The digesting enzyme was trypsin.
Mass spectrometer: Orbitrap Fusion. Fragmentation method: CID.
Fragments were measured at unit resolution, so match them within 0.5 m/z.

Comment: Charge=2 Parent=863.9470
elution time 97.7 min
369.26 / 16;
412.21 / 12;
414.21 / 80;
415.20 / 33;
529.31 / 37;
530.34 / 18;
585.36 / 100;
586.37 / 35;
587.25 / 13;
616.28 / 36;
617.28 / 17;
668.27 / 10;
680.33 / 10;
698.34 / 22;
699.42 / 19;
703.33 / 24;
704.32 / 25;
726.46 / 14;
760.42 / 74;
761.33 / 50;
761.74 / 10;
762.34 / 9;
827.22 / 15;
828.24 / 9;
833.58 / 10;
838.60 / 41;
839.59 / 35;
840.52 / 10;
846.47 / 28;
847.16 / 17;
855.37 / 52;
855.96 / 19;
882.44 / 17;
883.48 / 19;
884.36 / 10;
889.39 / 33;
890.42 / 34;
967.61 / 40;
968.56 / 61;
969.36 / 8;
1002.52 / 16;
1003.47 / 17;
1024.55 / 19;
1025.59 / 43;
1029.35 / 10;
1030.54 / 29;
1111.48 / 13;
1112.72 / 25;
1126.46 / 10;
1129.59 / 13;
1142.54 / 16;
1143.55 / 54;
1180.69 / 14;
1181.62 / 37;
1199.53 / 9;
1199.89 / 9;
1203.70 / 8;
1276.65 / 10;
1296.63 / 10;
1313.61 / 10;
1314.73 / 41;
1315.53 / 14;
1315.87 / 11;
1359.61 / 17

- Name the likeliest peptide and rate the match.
  VAQLLEALEGSSDPAAR (prob. 99%)

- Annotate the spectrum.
  - y(4), 414.21
- y(8), 760.42
- p-H2O²⁺, 855.37
- b(8), 838.60
- b(9), 967.61
- b(12)-NH3, 1181.62
- y(5), 529.31
- y(6), 616.28
- y(9), 889.39
- y(7), 703.33
- b(10), 1024.55
- y(6) isotope, 617.28
- y(10), 1002.52
- b(12)-H2O, 1180.69
- b(11), 1111.48
- b(4), 412.21
- b(13)-NH3, 1296.63
- b(13), 1313.61

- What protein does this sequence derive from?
  phosphoribosylaminoimidazole carboxylase (AB1Y20_005182, A0AB34J549), residues 385 to 401.

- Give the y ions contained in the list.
  y4, y5, y6, y7, y8, y9 and y10.

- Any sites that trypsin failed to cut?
  None present.

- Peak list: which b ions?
  b4, b8, b9, b10, b11 and b13.